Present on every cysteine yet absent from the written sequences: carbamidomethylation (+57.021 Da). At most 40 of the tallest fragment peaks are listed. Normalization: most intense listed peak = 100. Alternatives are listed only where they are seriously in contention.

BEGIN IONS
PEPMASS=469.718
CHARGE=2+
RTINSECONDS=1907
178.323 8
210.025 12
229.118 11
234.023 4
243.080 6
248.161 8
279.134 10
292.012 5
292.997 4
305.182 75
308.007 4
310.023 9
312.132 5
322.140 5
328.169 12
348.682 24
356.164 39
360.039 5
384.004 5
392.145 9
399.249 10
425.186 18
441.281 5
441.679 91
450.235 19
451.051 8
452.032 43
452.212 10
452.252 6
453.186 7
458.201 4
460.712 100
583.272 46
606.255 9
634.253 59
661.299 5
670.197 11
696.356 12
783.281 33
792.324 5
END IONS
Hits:
* [Gln->pyro-Glu]-QMLDYGTK	0.95
Modified residues: cyclisation to pyroglutamate on the N-terminus; Molecular formula: C41H63N9O14S; Calculated mass: 937.4215 Da; Explained intensity: 57%; Bonds covered: 5 of 7; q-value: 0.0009; Precursor neutral mass: 937.421 Da
Ions assigned:
- 248.161: y2
- 305.182: y3
- 583.272: y5
- 696.356: y6
- 348.682: y6^2
- 243.080: b2
- 356.164: b3
- 634.253: b5
- 792.324: b7
- 450.235: y4-H2O
- 328.169: a3
- 606.255: a5
- 460.712: p-H2O^2
- 229.118: internal LD
- 322.140: internal YGT

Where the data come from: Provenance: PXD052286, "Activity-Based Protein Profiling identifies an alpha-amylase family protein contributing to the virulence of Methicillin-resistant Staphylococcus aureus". Species sampled: Staphylococcus aureus. Sample conditions: strain: USA300 JE2; material: cells; medium: tryptic soy agar with 100 mM MgCl2; time: 24 h growth; extract: streptavidin enrichment of probe-labelled proteins. Proteolytic enzyme: trypsin. Mass spectrometer: LTQ Orbitrap. Fragmentation method: CID.